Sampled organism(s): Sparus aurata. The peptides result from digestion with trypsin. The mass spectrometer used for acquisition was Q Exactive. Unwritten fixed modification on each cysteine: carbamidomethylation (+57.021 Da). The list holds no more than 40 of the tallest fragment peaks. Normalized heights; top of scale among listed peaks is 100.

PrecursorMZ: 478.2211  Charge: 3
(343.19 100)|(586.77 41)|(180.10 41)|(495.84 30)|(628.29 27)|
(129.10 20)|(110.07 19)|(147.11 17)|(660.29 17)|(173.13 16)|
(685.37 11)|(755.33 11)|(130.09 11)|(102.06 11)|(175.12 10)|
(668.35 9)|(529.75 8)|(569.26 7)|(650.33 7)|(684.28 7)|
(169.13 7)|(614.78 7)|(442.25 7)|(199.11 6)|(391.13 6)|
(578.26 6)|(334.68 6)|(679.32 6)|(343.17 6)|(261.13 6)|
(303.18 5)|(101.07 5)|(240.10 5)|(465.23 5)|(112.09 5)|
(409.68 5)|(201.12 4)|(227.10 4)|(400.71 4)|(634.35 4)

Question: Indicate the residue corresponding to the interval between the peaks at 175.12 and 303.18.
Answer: The spacing comes out at 128.06. That corresponds to glutamine (Q), residue mass 128.06.

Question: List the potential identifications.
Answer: IM(ox)NEEDPERQR (secure)

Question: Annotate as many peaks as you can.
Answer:
343.19	y5(2+)
586.77	y9(2+)
628.29	y10-CH4SO(2+)
660.29	y10(2+)
685.37	y5
102.06	immonium E
175.12	y1
668.35	y5-NH3
529.75	y8(2+)
569.26	b5-CH4SO
684.28	b6-CH4SO
442.25	y3-NH3
199.11	int(PE-CO)
391.13	int(M(ox)NE)
578.26	y9-NH3(2+)
334.68	y5-NH3(2+)
261.13	b2
303.18	y2
101.07	immonium Q
465.23	y7(2+)
112.09	immonium R-NH3
227.10	int(PE)
400.71	y6(2+)